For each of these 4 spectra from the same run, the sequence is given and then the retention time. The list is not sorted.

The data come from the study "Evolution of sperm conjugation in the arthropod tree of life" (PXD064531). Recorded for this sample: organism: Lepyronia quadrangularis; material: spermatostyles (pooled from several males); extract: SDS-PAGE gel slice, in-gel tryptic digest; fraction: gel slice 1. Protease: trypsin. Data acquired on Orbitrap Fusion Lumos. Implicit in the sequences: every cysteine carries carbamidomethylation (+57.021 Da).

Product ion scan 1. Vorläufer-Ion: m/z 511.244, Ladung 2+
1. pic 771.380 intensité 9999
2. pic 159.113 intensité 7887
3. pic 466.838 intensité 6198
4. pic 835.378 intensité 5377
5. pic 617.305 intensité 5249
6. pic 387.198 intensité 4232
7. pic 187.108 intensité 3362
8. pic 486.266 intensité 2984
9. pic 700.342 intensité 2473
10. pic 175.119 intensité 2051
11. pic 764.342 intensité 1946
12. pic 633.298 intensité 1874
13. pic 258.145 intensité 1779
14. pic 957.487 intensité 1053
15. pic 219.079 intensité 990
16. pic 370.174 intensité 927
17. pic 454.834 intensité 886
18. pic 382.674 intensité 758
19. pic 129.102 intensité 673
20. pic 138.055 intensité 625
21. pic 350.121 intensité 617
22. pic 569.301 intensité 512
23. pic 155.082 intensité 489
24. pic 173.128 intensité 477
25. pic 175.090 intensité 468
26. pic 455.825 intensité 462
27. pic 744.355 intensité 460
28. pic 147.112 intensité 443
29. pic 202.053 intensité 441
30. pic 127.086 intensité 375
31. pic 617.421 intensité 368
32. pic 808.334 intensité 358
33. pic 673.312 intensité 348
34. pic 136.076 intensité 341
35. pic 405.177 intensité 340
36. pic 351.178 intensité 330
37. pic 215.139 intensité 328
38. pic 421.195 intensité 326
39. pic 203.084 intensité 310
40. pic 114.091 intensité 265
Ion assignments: y1 +R (175.119); y3 +PD (387.198); y4 +V (486.266); y5 +M (617.305); y6 +M(+15.99) (764.342); y6++ (382.674); y7 +A (835.378); b2 +SV (187.108); b3 +A (258.145); b4 +M(+15.99) (405.177); y3-NH3 (370.174); y6-CH4SO (700.342); y7-CH4SO (771.380); a2 (159.113); internal AM(+15.99) (219.079); internal AM(+15.99)M (350.121)
Top candidate: SVAM(+15.99)MVPDR (confidence 0.90) / SVAMM(+15.99)VPDR (confidence 0.05)
Same sequence; the site is what is uncertain.
Eluted at 49.3 min

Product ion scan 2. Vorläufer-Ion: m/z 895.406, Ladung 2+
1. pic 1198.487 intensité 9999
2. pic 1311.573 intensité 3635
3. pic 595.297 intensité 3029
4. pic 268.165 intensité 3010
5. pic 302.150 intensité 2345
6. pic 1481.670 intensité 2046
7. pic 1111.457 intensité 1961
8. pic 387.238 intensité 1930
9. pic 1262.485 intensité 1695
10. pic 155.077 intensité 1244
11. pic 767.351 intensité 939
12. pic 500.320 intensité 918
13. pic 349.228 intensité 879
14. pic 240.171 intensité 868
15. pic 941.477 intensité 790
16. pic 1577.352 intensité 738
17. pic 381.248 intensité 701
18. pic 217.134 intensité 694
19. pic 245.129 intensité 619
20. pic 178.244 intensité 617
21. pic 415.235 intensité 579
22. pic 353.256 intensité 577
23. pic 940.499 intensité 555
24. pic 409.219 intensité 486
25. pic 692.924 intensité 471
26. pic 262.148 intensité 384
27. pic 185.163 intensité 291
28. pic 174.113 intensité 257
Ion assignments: y2 +SR (262.148); y3 +F (409.219); y4 +W (595.297); y10 (1262.485); b2 +FP (245.129); b3 +G (302.150); b4 +L (415.235); y9-CH4SO (1111.457); y10-CH4SO (1198.487); y11-CH4SO (1311.573); a2 (217.134); a4 (387.238); internal PGL (268.165); internal PGLI (381.248)
Top candidate: FPGLISGCTM(+15.99)DWFSR (confidence 0.99)
Eluted at 101.6 min

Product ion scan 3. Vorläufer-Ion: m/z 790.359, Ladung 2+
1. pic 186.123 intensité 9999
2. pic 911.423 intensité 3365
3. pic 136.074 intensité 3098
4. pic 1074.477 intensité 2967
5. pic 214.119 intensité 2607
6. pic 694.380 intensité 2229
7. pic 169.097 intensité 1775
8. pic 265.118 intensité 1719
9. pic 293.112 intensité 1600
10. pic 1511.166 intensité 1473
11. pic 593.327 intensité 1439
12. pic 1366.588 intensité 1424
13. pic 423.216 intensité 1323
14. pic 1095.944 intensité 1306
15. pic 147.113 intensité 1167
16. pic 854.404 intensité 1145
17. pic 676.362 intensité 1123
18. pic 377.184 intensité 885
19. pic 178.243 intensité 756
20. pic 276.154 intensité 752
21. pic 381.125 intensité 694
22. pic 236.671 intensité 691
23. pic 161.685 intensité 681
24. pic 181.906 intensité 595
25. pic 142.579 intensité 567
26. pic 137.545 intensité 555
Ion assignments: y1 +K (147.113); y2 +E (276.154); y3 +F (423.216); y5 +GI (593.327); y6 +T (694.380); y7 +C (854.404); y8 +G (911.423); y9 +Y (1074.477); y11 +YE (1366.588); b2 +NV (214.119); b3 +Y (377.184); y6-H2O (676.362); a2 (186.123); internal YE-CO (265.118); internal YE (293.112); immonium Y (136.074)
Top candidate: NVYEYGCTGIFEK (confidence 0.99)
Eluted at 75.2 min

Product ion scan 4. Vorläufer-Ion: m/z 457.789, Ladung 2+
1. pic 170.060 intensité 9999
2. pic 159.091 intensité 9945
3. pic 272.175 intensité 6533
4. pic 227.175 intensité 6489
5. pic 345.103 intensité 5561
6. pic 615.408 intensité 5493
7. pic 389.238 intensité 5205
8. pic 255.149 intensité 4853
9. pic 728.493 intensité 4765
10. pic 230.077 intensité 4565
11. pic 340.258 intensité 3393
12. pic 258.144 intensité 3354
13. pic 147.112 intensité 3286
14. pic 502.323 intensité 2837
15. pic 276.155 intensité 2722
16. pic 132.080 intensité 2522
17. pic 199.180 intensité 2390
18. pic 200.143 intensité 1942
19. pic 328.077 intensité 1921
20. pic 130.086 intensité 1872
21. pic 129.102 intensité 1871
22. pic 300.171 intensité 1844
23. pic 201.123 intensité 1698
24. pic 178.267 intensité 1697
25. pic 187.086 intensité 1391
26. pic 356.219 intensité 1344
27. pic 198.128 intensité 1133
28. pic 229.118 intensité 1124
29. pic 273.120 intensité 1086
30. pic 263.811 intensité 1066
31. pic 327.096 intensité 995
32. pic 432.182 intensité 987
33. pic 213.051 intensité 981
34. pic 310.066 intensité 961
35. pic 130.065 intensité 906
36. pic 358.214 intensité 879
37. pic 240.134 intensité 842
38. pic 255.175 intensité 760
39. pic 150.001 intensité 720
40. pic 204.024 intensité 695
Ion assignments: y1 +K (147.112); y2 +E (276.155); y3 +L (389.238); y4 +L (502.323); y5 +L (615.408); y6 +L (728.493); b2 +WL (300.171); y1-H2O (129.102); y1-NH3 (130.086); y2-H2O (258.144); a2 (272.175); internal LL-CO (199.180); internal LL (227.175); internal LLL (340.258); internal LLE (356.219); immonium W (159.091)
Top candidate: WLLLLEK (confidence 0.99)
Eluted at 95.2 min